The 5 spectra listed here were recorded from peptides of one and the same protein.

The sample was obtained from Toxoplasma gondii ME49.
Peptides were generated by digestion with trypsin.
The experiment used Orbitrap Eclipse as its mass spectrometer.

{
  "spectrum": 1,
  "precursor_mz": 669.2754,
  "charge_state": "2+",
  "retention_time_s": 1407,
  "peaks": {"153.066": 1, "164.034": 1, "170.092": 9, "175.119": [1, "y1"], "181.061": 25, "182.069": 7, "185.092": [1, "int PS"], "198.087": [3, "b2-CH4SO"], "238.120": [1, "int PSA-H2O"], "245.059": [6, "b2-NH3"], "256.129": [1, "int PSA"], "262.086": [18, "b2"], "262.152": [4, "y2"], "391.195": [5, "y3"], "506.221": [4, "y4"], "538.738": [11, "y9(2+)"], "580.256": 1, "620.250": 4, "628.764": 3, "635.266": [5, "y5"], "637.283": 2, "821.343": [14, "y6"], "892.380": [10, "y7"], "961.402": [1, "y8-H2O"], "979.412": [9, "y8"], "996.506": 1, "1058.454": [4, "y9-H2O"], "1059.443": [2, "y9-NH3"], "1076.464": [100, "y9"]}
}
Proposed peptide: NM(ox)PSAWEDESR
Estimated confidence: 99%

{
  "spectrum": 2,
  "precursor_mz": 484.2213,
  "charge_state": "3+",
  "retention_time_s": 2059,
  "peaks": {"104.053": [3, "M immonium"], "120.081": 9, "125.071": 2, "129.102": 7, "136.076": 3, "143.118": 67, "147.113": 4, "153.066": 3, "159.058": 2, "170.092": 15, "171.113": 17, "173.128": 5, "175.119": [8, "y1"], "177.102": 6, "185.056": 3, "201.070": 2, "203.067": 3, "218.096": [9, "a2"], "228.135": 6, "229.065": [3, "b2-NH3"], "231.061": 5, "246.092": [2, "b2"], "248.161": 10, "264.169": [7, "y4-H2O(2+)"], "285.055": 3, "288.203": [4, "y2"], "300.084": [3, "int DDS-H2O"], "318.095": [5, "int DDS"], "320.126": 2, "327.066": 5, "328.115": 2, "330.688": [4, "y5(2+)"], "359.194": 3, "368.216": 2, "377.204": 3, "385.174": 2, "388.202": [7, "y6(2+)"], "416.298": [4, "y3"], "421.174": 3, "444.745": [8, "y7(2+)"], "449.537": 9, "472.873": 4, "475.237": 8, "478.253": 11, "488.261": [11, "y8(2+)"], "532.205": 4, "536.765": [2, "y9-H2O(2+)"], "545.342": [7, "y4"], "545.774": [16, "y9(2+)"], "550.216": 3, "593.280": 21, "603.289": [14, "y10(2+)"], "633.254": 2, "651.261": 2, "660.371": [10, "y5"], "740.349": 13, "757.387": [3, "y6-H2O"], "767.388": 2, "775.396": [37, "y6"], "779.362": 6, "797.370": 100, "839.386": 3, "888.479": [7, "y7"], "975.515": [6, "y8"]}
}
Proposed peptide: NMDDSIDDEKLR
Estimated confidence: 99%
Another precursor seems to contribute: GLGFDTETK [z=2] - y1 147.113, b2 171.113, b3 228.135, y2 248.161, y3 377.204, y4 478.253, y5 593.280, y6 740.349, y7 797.370

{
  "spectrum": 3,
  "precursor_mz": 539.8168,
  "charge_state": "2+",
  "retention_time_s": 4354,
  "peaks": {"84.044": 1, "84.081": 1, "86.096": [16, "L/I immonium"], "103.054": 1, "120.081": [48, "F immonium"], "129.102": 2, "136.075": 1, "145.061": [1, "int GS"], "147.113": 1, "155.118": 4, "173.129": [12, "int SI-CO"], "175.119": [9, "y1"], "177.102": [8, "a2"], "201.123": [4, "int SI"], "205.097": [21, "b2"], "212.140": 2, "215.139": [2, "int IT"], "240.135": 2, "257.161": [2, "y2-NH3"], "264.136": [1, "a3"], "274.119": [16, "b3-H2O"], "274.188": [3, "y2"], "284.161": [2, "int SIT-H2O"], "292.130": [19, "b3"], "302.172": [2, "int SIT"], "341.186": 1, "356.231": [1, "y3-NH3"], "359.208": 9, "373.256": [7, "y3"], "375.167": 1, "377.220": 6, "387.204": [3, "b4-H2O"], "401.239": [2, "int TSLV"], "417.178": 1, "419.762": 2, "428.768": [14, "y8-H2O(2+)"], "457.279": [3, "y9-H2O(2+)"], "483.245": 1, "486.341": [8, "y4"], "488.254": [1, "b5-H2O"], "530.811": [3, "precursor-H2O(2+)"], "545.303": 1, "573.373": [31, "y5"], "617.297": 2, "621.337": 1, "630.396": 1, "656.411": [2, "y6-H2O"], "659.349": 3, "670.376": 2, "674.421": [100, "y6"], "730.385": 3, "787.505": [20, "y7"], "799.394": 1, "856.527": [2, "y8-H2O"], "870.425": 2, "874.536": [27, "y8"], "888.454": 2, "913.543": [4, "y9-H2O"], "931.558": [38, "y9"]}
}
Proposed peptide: FGSITSLVVR
Estimated confidence: 99%
Another precursor seems to contribute: VPGFDTISAANEQLR [z=3] - y4 545.303, b6 617.297, y5 659.349, y6 730.385, y8 888.454

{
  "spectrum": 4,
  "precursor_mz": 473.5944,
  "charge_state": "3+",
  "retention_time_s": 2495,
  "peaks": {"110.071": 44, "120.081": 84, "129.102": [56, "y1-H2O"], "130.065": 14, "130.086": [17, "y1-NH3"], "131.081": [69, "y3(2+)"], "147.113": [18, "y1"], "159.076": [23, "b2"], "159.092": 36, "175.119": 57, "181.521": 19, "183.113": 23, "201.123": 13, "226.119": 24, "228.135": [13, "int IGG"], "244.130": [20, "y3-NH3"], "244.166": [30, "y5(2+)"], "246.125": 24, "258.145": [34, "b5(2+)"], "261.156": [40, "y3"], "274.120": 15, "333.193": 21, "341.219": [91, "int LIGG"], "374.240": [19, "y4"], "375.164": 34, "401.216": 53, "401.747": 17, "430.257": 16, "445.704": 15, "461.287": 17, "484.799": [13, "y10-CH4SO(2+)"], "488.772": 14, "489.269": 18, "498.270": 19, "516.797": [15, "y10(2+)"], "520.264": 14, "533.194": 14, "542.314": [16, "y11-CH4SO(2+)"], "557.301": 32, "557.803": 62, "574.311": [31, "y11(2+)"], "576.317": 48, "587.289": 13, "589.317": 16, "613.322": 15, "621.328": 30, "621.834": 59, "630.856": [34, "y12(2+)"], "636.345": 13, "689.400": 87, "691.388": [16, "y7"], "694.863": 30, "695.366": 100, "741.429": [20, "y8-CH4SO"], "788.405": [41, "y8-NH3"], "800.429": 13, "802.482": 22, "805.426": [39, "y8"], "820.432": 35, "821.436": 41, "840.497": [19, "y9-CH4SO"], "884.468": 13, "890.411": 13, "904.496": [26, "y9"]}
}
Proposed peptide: SAIDKVNGM(ox)LIGGK
Estimated confidence: 99%

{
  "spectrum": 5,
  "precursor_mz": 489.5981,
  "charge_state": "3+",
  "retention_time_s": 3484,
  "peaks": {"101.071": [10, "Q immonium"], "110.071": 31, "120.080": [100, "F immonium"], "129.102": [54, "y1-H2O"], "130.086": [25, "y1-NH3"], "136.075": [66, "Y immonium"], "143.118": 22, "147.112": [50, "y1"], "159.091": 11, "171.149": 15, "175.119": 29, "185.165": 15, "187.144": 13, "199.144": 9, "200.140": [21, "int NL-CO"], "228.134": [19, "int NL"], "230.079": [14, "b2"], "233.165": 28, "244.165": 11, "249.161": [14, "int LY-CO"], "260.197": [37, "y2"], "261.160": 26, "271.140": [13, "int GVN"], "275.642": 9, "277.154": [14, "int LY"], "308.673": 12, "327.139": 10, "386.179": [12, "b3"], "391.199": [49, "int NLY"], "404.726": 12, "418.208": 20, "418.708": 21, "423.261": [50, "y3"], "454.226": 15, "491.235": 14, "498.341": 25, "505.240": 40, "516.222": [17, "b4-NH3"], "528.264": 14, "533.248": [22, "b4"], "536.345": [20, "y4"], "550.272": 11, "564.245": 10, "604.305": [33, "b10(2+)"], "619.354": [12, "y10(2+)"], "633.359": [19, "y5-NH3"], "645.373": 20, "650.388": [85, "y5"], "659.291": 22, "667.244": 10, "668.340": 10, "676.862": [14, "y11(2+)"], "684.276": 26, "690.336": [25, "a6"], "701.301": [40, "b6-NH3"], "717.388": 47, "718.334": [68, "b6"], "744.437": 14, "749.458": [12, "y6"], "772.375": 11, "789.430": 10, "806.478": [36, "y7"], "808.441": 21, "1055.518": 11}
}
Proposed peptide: NDRFQGVNLYIK
Estimated confidence: 99%

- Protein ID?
  Polyadenylate-binding protein (TGME49_224850, S8GEW7).

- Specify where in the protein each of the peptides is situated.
  SAIDKVNGMLIGGK (226-239), NMPSAWEDESR (267-277), FGSITSLVVR (285-294), NDRFQGVNLYIK (382-393), NMDDSIDDEKLR (394-405).

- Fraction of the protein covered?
  Of the 768 residues in the protein, the peptides cover 59, or 8%.